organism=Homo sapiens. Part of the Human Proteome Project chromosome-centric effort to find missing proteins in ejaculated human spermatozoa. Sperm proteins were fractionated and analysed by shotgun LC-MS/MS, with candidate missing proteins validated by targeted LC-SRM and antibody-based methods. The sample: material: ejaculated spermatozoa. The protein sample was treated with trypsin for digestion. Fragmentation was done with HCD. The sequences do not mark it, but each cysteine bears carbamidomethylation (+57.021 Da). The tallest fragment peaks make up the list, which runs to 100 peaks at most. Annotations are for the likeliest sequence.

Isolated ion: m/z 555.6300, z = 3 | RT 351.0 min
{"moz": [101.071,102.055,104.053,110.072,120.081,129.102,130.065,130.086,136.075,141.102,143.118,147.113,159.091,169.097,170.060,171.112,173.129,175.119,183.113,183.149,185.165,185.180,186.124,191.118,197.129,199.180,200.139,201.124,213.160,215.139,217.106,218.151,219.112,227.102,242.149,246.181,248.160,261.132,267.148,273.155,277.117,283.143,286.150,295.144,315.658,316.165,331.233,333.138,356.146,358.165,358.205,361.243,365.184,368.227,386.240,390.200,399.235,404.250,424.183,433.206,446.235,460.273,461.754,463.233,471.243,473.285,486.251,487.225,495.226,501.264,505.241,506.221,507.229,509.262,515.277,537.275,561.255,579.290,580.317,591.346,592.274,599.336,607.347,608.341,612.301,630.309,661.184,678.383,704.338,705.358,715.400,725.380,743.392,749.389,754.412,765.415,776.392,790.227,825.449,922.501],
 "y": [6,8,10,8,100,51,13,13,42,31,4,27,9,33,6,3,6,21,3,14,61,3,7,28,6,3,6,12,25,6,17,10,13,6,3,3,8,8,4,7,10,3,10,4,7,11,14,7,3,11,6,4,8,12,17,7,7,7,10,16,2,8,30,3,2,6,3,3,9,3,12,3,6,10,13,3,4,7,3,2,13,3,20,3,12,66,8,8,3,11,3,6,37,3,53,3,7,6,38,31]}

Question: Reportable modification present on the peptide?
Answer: No, nothing to report.

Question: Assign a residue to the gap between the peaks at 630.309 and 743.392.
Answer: The spacing comes out at 113.083. That corresponds to leucine or isoleucine (L/I), residue mass 113.084.

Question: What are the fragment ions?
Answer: [(147.113, "y1 +K"), (218.151, "y2 +A"), (331.233, "y3 +L"), (460.273, "y4 +E"), (607.347, "y5 +F"), (754.412, "y6 +F"), (825.449, "y7 +A"), (922.501, "y8 +P"), (461.754, "y8 2+"), (273.155, "b3 +SGK"), (386.240, "b4 +L"), (515.277, "b5 +E"), (630.309, "b6 +D"), (315.658, "b6 2+"), (743.392, "b7 +I"), (129.102, "y1-H2O"), (130.086, "y1-NH3"), (200.139, "y2-H2O"), (201.124, "y2-NH3"), (368.227, "b4-H2O"), (612.301, "b6-H2O"), (725.380, "b7-H2O"), (715.400, "a7"), (141.102, "PA-CO internal"), (169.097, "PA internal"), (186.124, "GK internal"), (191.118, "AF-CO internal"), (219.112, "AF internal"), (267.148, "FF-CO internal"), (277.117, "FE internal"), (295.144, "FF internal"), (316.165, "PAF internal"), (390.200, "FEL internal"), (424.183, "FFE internal"), (463.233, "PAFF internal"), (471.243, "LEDI internal"), (495.226, "AFFE internal"), (592.274, "PAFFE internal"), (705.358, "PAFFEL internal"), (102.055, "imm E"), (120.081, "imm F")]

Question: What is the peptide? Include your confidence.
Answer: SGKLEDIPAFFELAK - highly likely

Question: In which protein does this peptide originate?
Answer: Tetratricopeptide repeat protein 21A (TTC21A, Q8NDW8), residues 1004 to 1018.

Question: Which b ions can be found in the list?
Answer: b3, b4, b5, b6 and b7.

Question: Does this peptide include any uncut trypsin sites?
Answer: 1 found, after K3.

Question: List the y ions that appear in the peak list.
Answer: y1, y2, y3, y4, y5, y6, y7 and y8.